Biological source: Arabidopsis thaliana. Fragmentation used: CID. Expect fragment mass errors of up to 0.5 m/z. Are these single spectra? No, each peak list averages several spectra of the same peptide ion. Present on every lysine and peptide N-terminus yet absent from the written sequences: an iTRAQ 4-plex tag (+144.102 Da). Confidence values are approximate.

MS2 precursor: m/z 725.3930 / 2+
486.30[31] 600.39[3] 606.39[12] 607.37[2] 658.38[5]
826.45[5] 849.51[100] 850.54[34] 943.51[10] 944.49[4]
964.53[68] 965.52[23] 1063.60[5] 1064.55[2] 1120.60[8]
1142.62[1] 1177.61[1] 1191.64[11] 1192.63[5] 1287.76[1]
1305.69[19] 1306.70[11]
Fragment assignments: 486.30 [b4]; 606.39 [y4]; 607.37 [y4 13C]; 658.38 [b6]; 826.45 [b8-H2O]; 849.51 [y7]; 850.54 [y7 13C]; 943.51 [b9]; 944.49 [b9 13C]; 964.53 [y8]; 965.52 [y8 13C]; 1063.60 [y9]; 1064.55 [y9 13C]; 1120.60 [y10]; 1142.62 [b11-NH3]; 1191.64 [y11]; 1192.63 [y11 13C]
ID: NAGVN(deam)GSVVSEK, 99%
Monoisotopic mass: 1448.7715 Da | Matched intensity: 90% | Bonds covered: 8 of 11 | Stretches of unproven order: S7-V8, S10-K12